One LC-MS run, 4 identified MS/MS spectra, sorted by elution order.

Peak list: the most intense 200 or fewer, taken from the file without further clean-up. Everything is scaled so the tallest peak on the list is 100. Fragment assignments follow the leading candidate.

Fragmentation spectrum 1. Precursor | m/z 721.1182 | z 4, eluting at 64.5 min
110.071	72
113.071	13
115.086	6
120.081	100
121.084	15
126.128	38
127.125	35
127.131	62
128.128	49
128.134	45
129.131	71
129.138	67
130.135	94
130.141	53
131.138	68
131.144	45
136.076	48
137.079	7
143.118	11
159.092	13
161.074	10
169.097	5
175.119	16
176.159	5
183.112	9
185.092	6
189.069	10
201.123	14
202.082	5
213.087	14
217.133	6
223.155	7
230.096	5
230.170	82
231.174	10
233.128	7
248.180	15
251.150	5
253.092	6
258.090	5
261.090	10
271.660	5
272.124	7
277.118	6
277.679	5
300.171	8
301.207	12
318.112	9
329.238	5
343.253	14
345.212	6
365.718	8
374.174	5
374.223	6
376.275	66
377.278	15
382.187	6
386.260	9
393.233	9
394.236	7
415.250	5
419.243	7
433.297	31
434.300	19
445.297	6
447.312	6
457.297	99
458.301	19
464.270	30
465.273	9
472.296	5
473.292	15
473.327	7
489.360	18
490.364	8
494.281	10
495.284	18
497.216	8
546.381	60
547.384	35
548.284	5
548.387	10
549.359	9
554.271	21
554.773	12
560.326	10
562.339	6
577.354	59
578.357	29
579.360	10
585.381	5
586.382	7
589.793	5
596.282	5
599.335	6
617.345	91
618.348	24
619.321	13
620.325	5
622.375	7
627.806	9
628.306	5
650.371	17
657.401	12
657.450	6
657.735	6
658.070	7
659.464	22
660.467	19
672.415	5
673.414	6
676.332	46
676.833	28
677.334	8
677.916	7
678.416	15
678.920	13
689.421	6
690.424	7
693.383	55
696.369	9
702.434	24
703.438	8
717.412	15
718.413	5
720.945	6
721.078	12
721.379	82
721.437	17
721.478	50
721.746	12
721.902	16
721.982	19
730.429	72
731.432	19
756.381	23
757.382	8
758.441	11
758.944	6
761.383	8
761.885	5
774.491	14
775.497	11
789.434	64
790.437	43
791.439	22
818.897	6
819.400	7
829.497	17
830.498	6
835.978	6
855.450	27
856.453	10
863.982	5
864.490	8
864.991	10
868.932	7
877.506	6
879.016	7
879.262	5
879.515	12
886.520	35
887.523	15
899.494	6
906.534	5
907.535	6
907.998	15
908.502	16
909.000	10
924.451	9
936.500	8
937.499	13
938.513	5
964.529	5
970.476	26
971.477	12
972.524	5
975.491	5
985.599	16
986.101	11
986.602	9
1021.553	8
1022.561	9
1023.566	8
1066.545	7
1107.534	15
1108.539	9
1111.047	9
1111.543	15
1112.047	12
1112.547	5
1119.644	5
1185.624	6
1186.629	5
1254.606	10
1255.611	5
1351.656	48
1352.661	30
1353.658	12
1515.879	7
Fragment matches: y1 = 175.12 | y3 = 419.24 | y4 = 548.28 | y5 = 619.32 | y6 = 756.38 | y7 = 855.45 | y8 = 970.48 | y9 = 1107.53 | y9 2+ = 554.27 | y10 = 1254.61 | y10 2+ = 627.81 | y11 = 1351.66 | y11 2+ = 676.33 | y13 2+ = 761.38 | y14 2+ = 818.90 | b2 = 374.22 | b3 = 473.29 | b4 = 560.33 | b5 = 617.35 | b6 = 730.43 | b7 = 829.50 | b8 = 886.52 | b5-H2O = 599.34 | a3 = 445.30 | a6 = 702.43 | internal VDG = 272.12 | internal GME = 318.11 | internal EMI = 374.17 | internal PFH = 382.19 | internal PFHD = 497.22 | internal PFHDV = 596.28 | immonium H = 110.07 | immonium F = 120.08 | whole tag = 230.17 | reporter = 126.13 | reporter = 127.13 | reporter = 127.13 | reporter = 128.13 | reporter = 128.13 | reporter = 129.13 | reporter = 129.14 | reporter = 130.14 | reporter = 130.14 | reporter = 131.14 | reporter = 131.14 | immonium F M+1 = 121.08 | whole tag M+1 = 231.17 | y9 2+ M+1 = 554.77 | b5 M+1 = 618.35 | y5 M+1 = 620.33 | y10 2+ M+1 = 628.31 | y11 2+ M+1 = 676.83 | y11 2+ M+2 = 677.33 | a6 M+1 = 703.44 | b6 M+1 = 731.43 | y6 M+1 = 757.38 | y13 2+ M+1 = 761.89 | y14 2+ M+1 = 819.40 | b7 M+1 = 830.50 | y7 M+1 = 856.45 | b8 M+1 = 887.52 | y8 M+1 = 971.48 | y9 M+1 = 1108.54 | y10 M+1 = 1255.61 | y11 M+1 = 1352.66 | y11 M+2 = 1353.66
Shortlist: {"(+229.16)-SGVSGIVGMEVDGLPFHDVHAEMIR": "99%"}
Looks chimeric with: (+229.16)-EIISFGSGYGGNSLLGK(+229.16) (3+), giving y1 = 376.28 | y2 = 433.30 | b2 = 472.30 | y3 = 546.38 | b3 = 585.38 | y4 = 659.46 | b4 = 672.42

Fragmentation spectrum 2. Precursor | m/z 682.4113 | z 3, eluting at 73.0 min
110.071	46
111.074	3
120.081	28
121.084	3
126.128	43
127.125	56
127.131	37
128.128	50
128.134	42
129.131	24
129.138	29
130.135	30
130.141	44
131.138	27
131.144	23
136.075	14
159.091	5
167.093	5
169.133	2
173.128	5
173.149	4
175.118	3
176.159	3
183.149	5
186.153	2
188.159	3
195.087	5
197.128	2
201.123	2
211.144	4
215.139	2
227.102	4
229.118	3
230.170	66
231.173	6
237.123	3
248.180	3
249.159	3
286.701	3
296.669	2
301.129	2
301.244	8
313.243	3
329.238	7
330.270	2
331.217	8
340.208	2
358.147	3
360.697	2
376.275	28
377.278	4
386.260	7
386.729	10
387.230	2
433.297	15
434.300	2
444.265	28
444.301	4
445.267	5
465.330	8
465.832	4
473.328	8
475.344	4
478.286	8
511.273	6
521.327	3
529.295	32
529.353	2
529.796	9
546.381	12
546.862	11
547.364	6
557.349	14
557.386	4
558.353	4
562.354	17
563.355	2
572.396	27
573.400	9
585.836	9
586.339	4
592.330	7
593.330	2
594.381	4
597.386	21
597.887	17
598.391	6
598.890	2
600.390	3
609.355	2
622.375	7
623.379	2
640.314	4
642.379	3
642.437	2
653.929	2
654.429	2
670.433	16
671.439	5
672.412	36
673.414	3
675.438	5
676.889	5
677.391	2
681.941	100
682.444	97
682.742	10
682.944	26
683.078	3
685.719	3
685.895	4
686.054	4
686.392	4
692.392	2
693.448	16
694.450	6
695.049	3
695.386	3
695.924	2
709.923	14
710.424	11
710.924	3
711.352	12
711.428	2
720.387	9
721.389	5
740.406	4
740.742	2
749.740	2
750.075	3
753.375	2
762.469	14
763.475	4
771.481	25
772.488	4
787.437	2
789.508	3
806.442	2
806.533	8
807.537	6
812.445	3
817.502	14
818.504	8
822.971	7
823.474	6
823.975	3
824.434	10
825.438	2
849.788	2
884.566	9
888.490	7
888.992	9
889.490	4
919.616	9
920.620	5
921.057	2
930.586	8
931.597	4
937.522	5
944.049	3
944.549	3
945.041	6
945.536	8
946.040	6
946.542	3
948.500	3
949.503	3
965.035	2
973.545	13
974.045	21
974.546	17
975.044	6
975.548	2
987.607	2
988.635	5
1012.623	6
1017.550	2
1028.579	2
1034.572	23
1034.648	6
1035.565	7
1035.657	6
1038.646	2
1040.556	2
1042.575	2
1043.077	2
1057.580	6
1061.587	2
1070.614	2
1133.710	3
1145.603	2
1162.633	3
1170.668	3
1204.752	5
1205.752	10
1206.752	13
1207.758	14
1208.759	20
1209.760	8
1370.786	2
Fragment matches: y1 = 376.28 | y2 = 562.35 | y3 = 675.44 | y4 = 762.47 | y6 = 988.64 | b5 2+ = 386.73 | b8 = 1057.58 | b8 2+ = 529.30 | b9 = 1170.67 | b9 2+ = 585.84 | b10 2+ = 642.38 | b11 = 1370.79 | b11 2+ = 685.90 | b6-NH3 = 812.45 | b8-NH3 = 1040.56 | b11-H2O 2+ = 676.89 | immonium W = 159.09 | whole tag = 230.17 | reporter = 126.13 | reporter = 127.13 | reporter = 127.13 | reporter = 128.13 | reporter = 128.13 | reporter = 129.13 | reporter = 129.14 | reporter = 130.14 | reporter = 130.14 | reporter = 131.14 | reporter = 131.14 | whole tag M+1 = 231.17 | y1 M+1 = 377.28 | b5 2+ M+1 = 387.23 | b8 2+ M+1 = 529.80 | y2 M+1 = 563.36 | b9 2+ M+1 = 586.34 | b11-H2O 2+ M+1 = 677.39 | b11 2+ M+1 = 686.39 | y4 M+1 = 763.48
Shortlist: {"(+229.16)-GTRLDGLDLISIWK(+229.16)": "90%"}
Looks chimeric with: (+229.16)-TLIDVLQPLIAEHQAR (3+), giving y1 = 175.12 | b2 = 444.30 | y4 = 511.27 | b3 = 557.39 | y5 = 640.31 | b4 = 672.41 | y6 = 711.35 | b5 = 771.48 | y7 = 824.43 | b6 = 884.57 | y8 = 937.52 | b7 = 1012.62 | y9 = 1034.57 | y10 = 1162.63

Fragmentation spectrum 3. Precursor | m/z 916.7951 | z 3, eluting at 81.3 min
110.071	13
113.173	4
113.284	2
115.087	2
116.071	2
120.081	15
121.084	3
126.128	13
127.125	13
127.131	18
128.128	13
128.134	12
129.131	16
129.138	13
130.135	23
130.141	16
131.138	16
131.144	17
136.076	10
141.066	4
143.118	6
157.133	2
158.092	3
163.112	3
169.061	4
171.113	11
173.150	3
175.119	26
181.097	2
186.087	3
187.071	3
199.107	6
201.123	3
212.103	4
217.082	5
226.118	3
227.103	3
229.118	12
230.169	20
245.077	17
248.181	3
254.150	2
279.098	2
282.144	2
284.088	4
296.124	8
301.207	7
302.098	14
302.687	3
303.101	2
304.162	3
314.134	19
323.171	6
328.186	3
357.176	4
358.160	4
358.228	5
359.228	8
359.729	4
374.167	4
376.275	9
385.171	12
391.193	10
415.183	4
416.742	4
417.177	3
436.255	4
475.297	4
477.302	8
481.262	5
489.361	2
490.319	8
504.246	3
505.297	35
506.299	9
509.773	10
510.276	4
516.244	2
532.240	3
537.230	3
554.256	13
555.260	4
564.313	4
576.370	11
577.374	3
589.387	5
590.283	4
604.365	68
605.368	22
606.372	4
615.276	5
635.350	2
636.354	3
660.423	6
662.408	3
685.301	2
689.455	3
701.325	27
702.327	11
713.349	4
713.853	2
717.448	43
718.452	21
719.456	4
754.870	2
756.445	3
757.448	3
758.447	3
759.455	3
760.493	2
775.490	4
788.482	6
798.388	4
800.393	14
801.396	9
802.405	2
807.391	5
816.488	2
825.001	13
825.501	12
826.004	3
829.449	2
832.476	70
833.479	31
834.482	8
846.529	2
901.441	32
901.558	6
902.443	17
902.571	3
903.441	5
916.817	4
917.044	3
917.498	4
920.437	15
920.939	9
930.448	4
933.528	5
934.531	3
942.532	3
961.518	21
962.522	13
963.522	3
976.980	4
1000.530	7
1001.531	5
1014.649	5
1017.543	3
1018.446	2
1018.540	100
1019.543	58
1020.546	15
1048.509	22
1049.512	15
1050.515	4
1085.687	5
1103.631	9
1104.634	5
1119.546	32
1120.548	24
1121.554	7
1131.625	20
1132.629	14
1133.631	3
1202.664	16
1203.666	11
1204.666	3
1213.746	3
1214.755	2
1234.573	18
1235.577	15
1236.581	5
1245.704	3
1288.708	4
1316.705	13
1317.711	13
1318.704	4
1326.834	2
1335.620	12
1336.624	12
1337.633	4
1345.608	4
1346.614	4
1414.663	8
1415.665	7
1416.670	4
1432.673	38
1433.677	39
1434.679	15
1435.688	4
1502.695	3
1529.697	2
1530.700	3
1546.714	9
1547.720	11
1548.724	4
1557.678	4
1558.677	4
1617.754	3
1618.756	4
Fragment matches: y1 = 175.12 | y2 = 304.16 | y3 = 391.19 | y4 = 554.26 | y5 = 701.33 | y6 = 800.39 | y7 = 901.44 | y8 = 1048.51 | y9 = 1119.55 | y10 = 1234.57 | y11 = 1335.62 | y12 = 1432.67 | y13 = 1546.71 | y14 = 1617.75 | b1 = 301.21 | b2 = 358.23 | b3 = 505.30 | b4 = 604.37 | b5 = 717.45 | b6 = 832.48 | b7 = 961.52 | b8 = 1018.54 | b9 = 1131.63 | b10 = 1202.66 | b11 = 1316.71 | y1-NH3 = 158.09 | y3-NH3 = 374.17 | y4-NH3 = 537.23 | y8-NH3 2+ = 516.24 | y12-H2O = 1414.66 | y13-NH3 = 1529.70 | b8-H2O = 1000.53 | a3 = 477.30 | a4 = 576.37 | a5 = 689.46 | a7 = 933.53 | a9 = 1103.63 | a11 = 1288.71 | internal GL-CO = 143.12 | internal EG-H2O = 169.06 | internal GL = 171.11 | internal PT-H2O = 181.10 | internal AN = 186.09 | internal EG = 187.07 | internal PT = 199.11 | internal TV = 201.12 | internal NP = 212.10 | internal TD = 217.08 | internal LD = 229.12 | internal DE = 245.08 | internal DEG-H2O = 284.09 | internal PTD-H2O = 296.12 | internal DEG = 302.10 | internal PTD = 314.13 | internal VLD = 328.19 | internal LDE = 358.16 | internal PTDA = 385.17 | internal LDEG = 415.18 | internal PTDAF = 532.24 | immonium F = 120.08 | immonium Y = 136.08 | whole tag = 230.17 | reporter = 126.13 | reporter = 127.13 | reporter = 127.13 | reporter = 128.13 | reporter = 128.13 | reporter = 129.13 | reporter = 129.14 | reporter = 130.14 | reporter = 130.14 | reporter = 131.14 | reporter = 131.14 | immonium F M+1 = 121.08 | internal DEG M+1 = 303.10 | b3 M+1 = 506.30 | y4 M+1 = 555.26 | a4 M+1 = 577.37 | b4 M+1 = 605.37 | b4 M+2 = 606.37 | y5 M+1 = 702.33 | b5 M+1 = 718.45 | b5 M+2 = 719.46 | y6 M+1 = 801.40 | y6 M+2 = 802.41 | b6 M+1 = 833.48 | b6 M+2 = 834.48 | y7 M+1 = 902.44 | y7 M+2 = 903.44 | a7 M+1 = 934.53 | b7 M+1 = 962.52 | b7 M+2 = 963.52 | b8-H2O M+1 = 1001.53 | b8 M+1 = 1019.54 | b8 M+2 = 1020.55 | y8 M+1 = 1049.51 | y8 M+2 = 1050.52 | a9 M+1 = 1104.63 | y9 M+1 = 1120.55 | y9 M+2 = 1121.55 | b9 M+1 = 1132.63 | b9 M+2 = 1133.63 | b10 M+1 = 1203.67 | b10 M+2 = 1204.67 | y10 M+1 = 1235.58 | y10 M+2 = 1236.58 | b11 M+1 = 1317.71 | b11 M+2 = 1318.70 | y11 M+1 = 1336.62 | y11 M+2 = 1337.63 | y12-H2O M+1 = 1415.67 | y12-H2O M+2 = 1416.67 | y12 M+1 = 1433.68 | y12 M+2 = 1434.68 | y12 M+3 = 1435.69 | y13-NH3 M+1 = 1530.70 | y13 M+1 = 1547.72 | y13 M+2 = 1548.72 | y14 M+1 = 1618.76
Shortlist: {"(+229.16)-AGFVLDEGLANPTDAFTVFYSER": "99%"}

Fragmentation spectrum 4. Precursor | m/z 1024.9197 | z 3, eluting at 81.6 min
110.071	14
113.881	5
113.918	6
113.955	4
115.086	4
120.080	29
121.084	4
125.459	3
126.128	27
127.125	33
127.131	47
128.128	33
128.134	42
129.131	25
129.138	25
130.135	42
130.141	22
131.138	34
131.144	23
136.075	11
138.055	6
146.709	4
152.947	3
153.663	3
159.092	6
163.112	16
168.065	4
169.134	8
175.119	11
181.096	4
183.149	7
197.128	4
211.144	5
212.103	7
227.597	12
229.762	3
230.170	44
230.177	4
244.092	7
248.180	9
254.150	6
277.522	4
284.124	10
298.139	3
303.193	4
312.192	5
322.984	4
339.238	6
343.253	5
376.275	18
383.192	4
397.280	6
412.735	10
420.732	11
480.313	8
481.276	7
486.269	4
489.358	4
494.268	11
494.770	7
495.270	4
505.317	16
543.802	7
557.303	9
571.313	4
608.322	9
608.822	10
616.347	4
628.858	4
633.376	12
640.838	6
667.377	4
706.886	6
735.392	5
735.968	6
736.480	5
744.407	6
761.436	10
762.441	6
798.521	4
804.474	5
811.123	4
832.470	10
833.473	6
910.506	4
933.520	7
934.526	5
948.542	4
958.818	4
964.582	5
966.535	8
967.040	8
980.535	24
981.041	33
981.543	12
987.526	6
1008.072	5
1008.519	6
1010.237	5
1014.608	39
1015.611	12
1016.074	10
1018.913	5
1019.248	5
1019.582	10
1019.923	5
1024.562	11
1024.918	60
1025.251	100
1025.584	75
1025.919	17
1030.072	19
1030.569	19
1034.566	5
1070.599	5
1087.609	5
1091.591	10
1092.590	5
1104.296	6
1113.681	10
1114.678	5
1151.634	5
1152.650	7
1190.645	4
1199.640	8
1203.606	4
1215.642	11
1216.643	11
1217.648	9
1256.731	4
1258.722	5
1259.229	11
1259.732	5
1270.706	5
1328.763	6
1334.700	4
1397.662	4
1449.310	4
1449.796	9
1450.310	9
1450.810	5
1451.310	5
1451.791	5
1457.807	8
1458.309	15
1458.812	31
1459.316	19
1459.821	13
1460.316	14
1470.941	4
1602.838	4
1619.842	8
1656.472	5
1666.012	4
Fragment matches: y1 = 175.12 | y7 = 804.47 | y9 = 1014.61 | y10 = 1113.68 | y11 = 1470.94 | y11 2+ = 735.97 | y15 2+ = 964.58 | y21 2+ = 1258.72 | b5 = 557.30 | b16 2+ = 980.54 | b17 2+ = 1030.07 | b25 2+ = 1449.80 | b3-H2O = 284.12 | b4-H2O = 383.19 | precursor-H2O 3+ = 1018.91 | precursor 3+ = 1024.92 | immonium F = 120.08 | whole tag = 230.17 | reporter = 126.13 | reporter = 127.13 | reporter = 127.13 | reporter = 128.13 | reporter = 128.13 | reporter = 129.13 | reporter = 129.14 | reporter = 130.14 | reporter = 130.14 | reporter = 131.14 | reporter = 131.14 | immonium F M+1 = 121.08 | b16 2+ M+1 = 981.04 | b16 2+ M+2 = 981.54 | y9 M+1 = 1015.61 | precursor-H2O 3+ M+1 = 1019.25 | precursor-H2O 3+ M+2 = 1019.58 | precursor-H2O 3+ M+3 = 1019.92 | precursor 3+ M+1 = 1025.25 | precursor 3+ M+2 = 1025.58 | precursor 3+ M+3 = 1025.92 | b17 2+ M+1 = 1030.57 | y10 M+1 = 1114.68 | y21 2+ M+1 = 1259.23 | y21 2+ M+2 = 1259.73
Shortlist: {"(+42.01)-ASTVRPSFSLGNETLK(+229.16)VPLALFALNR": "90%"}

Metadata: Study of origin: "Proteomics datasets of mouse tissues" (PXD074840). The specimen is from Mus musculus. Tissue lysis in RIPA, acetone precipitation, trypsin digestion, TMT11plex labelling, ZIC-HILIC glycopeptide enrichment; Vanquish Neo nanoLC, Orbitrap Exploris 240, DDA stepped HCD. The sample: strain: C57BL/6N; sex: male and female mixed in TMT set. enzyme=trypsin. The measurements used Orbitrap Exploris 240 as the mass spectrometer and HCD for fragmentation.